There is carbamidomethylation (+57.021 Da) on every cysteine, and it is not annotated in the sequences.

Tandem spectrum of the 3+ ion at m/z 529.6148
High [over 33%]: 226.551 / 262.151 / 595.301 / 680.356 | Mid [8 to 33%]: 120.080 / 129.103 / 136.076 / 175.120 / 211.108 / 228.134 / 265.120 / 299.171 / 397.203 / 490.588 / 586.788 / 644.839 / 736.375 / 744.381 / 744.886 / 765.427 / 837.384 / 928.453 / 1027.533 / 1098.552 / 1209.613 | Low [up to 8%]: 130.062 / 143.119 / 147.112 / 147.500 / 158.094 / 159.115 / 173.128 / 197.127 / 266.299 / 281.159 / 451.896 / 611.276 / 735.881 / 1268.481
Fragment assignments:
mz,ion
175.120,y1 +R
262.151,y2 +S
611.276,y5 +SFD
837.384,y7 +PE
595.301,y10++ +PVR
644.839,y11++ +V
680.356,y12++ +A
744.381,y13++ +Q
228.134,b2 +VQ
299.171,b3 +A
158.094,y1-NH3
586.788,y10-NH3++
735.881,y13-NH3++
211.108,b2-NH3
281.159,b3-H2O
197.127,int(VP)
120.080,Imm-F
744.886,y13++ isotope
Possible sequences:
1. VQAVPVRPESFDSR | near certain, 99%
Chemical formula: C69H111N21O22
Mass error: +0.8 ppm
Intensity explained: 61%
Source protein: Metal-dependent protein hydrolase (FOMPIDRAFT_1021967, S8EGS1)
Protein positions: 283-296
Precursor neutral mass: 1585.823 Da
Stretches of unproven order: P5-R7, P8-E9, S10-D12

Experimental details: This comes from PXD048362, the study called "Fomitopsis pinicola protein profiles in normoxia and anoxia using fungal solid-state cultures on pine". The sample is from Fomitopsis pinicola. For digestion, trypsin was used. Measurements were performed with Orbitrap Exploris 480 as the instrument.